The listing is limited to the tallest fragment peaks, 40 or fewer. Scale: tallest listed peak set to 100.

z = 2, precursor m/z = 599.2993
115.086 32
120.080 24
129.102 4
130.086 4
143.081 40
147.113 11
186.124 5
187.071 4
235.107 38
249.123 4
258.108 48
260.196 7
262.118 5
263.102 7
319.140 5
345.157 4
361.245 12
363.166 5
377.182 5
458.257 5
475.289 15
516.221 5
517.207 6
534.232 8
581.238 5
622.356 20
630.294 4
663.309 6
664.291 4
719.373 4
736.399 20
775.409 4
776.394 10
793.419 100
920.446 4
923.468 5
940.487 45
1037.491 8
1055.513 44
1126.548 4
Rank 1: AADFGNFNTIK (confidence 99%)
Mods: none; Formula: C54H80N14O17; Cleavages seen: 10 of 10; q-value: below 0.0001; Protein: Cytosol aminopeptidase (g.14109, A0A1B6FE83); Position in protein: 454-464; Measured neutral mass: 1196.584 Da
Annotation: 115.086 a2, 120.080 Imm-F, 129.102 y1-H2O, 130.086 y1-NH3, 143.081 b2, 147.113 y1, 187.071 internal AD, 235.107 internal DF-CO, 258.108 b3, 260.196 y2, 262.118 internal NF, 263.102 internal DF, 319.140 internal FGN, 345.157 internal FNT-H2O, 361.245 y3, 363.166 internal FNT, 458.257 y4-NH3, 475.289 y4, 622.356 y5, 719.373 y6-NH3, 736.399 y6, 775.409 y7-H2O, 776.394 y7-NH3, 793.419 y7, 923.468 y8-NH3, 940.487 y8, 1055.513 y9, 1126.548 y10

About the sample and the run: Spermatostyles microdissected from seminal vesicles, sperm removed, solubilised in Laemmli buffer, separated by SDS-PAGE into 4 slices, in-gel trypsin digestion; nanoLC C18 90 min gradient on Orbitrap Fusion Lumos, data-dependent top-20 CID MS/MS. The sample: organism: Cuerna striata; material: spermatostyles (pooled from several males); extract: SDS-PAGE gel slice, in-gel tryptic digest; fraction: gel slice 4. The peptides come from proteins digested with trypsin. The data come from Orbitrap Fusion Lumos.